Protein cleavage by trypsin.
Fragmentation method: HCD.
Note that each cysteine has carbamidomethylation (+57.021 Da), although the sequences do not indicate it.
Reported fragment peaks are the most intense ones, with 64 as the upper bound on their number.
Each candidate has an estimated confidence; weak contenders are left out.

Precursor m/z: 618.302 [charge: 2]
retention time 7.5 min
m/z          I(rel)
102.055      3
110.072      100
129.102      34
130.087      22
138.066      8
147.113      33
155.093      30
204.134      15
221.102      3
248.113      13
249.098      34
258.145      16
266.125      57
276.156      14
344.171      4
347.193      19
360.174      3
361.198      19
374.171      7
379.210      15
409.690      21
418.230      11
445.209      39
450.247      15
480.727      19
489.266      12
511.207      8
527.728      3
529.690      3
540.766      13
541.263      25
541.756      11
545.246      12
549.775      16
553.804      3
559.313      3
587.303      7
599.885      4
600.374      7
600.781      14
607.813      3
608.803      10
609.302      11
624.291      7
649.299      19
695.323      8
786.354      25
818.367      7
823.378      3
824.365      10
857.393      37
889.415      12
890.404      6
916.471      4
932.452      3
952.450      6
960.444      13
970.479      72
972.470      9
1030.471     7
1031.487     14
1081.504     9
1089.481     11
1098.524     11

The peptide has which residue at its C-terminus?
The residue is lysine (K).

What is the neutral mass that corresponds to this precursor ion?
Applying (m/z − 1.00728) × 2 yields 1234.589 Da.

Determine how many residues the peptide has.
It has 11 residues.

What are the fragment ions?
Imm-E 102.055; Imm-H 110.072; y1-18 129.102; y1-17 130.087; y1 147.113; b2-18 248.113; b2-17 249.098; y2-18 258.145; b2 266.125; y2 276.156; y3 347.193; b3-18 361.198; b6^2 374.171; b3 379.210; b7^2 409.690; y4 418.230; b8^2 445.209; b4 450.247; b9^2 480.727; y5 489.266; y10-18^2 540.766; y10-17^2 541.263; b10^2 545.246; y10^2 549.775; a5 559.313; b5 587.303; p-18^2 609.302; y6 649.299; y7 786.354; b7 818.367; y8 857.393; b8 889.415; a9 932.452; b9 960.444; y9 970.479; y10-17 1081.504; b10 1089.481; y10 1098.524

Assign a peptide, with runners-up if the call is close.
{"HQLAHCAAAEK": "99%"}

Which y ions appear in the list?
y1, y2, y3, y4, y5, y6, y7, y8, y9 and y10.

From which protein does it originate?
Zinc finger protein 319 (ZNF319, Q9P2F9), residues 446 to 456.

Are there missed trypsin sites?
None.

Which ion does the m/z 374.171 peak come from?
m/z 374.171: b6^2, the first 6 residues (HQLAHC), charge 2+.